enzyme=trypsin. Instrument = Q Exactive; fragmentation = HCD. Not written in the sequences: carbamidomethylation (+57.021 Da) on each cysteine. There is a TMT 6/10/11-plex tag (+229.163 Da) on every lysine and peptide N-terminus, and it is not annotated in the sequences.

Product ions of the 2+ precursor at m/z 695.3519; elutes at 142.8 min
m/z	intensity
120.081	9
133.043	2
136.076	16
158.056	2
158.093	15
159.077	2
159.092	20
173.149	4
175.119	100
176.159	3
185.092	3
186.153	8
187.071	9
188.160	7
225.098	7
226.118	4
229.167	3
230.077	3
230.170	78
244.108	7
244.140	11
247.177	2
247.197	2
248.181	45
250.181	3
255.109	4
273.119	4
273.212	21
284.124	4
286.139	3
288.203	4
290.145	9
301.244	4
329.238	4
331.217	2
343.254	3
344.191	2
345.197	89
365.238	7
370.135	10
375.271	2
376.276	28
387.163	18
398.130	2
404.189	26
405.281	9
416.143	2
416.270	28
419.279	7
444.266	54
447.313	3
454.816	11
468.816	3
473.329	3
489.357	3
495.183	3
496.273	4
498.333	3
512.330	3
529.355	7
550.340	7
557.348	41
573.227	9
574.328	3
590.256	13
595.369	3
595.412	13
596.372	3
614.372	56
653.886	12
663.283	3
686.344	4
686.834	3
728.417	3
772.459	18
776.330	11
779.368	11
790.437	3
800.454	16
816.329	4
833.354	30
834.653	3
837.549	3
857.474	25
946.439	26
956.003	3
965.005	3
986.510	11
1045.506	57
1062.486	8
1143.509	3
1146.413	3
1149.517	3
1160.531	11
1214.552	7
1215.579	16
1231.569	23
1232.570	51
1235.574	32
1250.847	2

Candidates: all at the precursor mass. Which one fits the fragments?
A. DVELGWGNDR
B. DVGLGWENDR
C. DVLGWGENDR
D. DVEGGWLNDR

The answer is C, DVLGWGENDR. Matched b and y ion counts: 9 for A, 12 for B, 16 for C and 9 for D.

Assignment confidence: almost certain
What each peak is:
y1+ +R 175.12
y2+ +D 290.15
y3+ +N 404.19
y5+ +GE 590.26
y6+ +W 776.33
y7+ +G 833.35
y8+ +L 946.44
y9+ +V 1045.51
b1+ +D 345.20
b2+ +V 444.27
b3+ +L 557.35
b4+ +G 614.37
b5+ +W 800.45
b6+ +G 857.47
b7+ +E 986.51
b9+ +ND 1215.58
y1-NH3+ 158.09
y2-NH3+ 273.12
y3-NH3+ 387.16
y5-NH3+ 573.23
y7-NH3+ 816.33
a2+ 416.27
a3+ 529.36
a5+ 772.46
p-H2O++ 686.34
p-NH3++ 686.83
internal-GE-CO 159.08
internal-GE 187.07
internal-ND 230.08
internal-GW 244.11
internal-GEND 416.14
imm W 159.09
whole tag 230.17